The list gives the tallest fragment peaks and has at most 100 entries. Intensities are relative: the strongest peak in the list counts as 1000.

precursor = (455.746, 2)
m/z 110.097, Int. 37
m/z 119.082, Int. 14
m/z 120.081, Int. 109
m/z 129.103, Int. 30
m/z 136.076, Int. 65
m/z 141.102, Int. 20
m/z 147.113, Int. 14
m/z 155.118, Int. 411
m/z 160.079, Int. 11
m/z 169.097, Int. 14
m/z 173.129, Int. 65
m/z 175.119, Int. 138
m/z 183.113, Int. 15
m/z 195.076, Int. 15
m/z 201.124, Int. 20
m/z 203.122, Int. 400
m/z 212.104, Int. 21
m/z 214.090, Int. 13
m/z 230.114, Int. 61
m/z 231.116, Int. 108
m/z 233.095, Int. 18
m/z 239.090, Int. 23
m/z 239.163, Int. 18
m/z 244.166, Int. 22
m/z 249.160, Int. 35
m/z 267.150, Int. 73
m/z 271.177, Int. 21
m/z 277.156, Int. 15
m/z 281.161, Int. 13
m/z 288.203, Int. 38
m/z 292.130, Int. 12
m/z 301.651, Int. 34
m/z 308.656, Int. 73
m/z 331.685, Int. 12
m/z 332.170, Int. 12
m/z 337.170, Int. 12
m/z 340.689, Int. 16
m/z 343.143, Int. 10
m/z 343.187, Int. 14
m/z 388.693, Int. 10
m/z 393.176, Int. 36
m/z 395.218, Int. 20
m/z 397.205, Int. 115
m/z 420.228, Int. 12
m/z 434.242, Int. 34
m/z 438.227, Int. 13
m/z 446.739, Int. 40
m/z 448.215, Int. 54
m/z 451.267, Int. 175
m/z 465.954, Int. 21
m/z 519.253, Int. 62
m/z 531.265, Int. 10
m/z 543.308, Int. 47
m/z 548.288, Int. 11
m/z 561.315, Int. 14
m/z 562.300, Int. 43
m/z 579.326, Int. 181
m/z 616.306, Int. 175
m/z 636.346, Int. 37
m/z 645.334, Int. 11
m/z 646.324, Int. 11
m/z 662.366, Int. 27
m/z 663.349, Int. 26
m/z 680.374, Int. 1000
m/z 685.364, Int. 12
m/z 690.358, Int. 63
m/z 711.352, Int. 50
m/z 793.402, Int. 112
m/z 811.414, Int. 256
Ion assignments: 175.119 (y1) | 288.203 (y2) | 451.267 (y3) | 579.326 (y4) | 680.374 (y5) | 340.689 (y5++) | 811.414 (y6) | 231.116 (b2) | 271.177 (y2-NH3) | 434.242 (y3-NH3) | 561.315 (y4-H2O) | 562.300 (y4-NH3) | 662.366 (y5-H2O) | 663.349 (y5-NH3) | 331.685 (y5-H2O++) | 793.402 (y6-H2O) | 397.205 (y6-H2O++) | 203.122 (a2) | 446.739 (p-H2O++) | 212.104 (int TQ-H2O) | 230.114 (int TQ) | 233.095 (int MT) | 249.160 (int YI-CO) | 277.156 (int YI) | 292.130 (int QY) | 393.176 (int TQY) | 136.076 (Imm-Y)
Candidate sequences:
  VMTQYIR | confident, 99%
PTMs: none
Formula: C40H67N11O11S
Matched intensity: 64%
Bond coverage: 6 of 6
Species: Homo sapiens
Measured neutral mass: 909.477 Da
Order not shown by the fragments: none

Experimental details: The sample analysed here came from Homo sapiens. The peptide ions were fragmented by HCD.